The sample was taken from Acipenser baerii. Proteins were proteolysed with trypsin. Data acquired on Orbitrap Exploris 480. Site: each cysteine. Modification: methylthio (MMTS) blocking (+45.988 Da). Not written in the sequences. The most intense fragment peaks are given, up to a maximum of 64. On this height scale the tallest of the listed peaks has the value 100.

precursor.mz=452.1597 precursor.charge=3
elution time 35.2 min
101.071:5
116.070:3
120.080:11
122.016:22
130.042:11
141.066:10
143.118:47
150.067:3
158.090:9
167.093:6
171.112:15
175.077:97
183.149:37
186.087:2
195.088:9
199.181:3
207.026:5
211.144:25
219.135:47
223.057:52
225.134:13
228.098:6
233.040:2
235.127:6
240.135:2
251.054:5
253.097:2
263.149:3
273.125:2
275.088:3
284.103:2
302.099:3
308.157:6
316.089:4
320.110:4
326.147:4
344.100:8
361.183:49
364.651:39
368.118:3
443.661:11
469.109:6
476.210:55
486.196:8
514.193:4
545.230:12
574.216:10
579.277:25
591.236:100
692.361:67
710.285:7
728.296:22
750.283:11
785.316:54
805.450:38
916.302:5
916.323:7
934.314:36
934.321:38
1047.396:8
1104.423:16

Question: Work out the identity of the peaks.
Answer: y3 at 361.183, y4 at 476.210, y5 at 591.236, y6 at 728.296, y6++ at 364.651, y7 at 785.316, y8 at 934.314, y9 at 1047.396, y10 at 1104.423, b2 at 251.054, y1-NH3 at 158.090, y5-NH3 at 574.216, y6-H2O at 710.285, y8-H2O at 916.302, b2-H2O at 233.040, a2 at 223.057, GL-CO internal at 143.118, GH-CO internal at 167.093, GL internal at 171.112, GH internal at 195.088, CG internal at 207.026, DGE internal at 302.099, CGL internal at 320.110, HN[+0.9840]D internal at 368.118, CGLC internal at 469.109

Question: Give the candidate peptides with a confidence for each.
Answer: TCGLCGHN[+0.9840]DGER (near certain)

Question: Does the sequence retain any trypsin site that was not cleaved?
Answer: No missed sites.

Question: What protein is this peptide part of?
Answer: Vitellogenin (E1AW13), residues 1619 to 1630 (other genes whose proteins hold it: 1).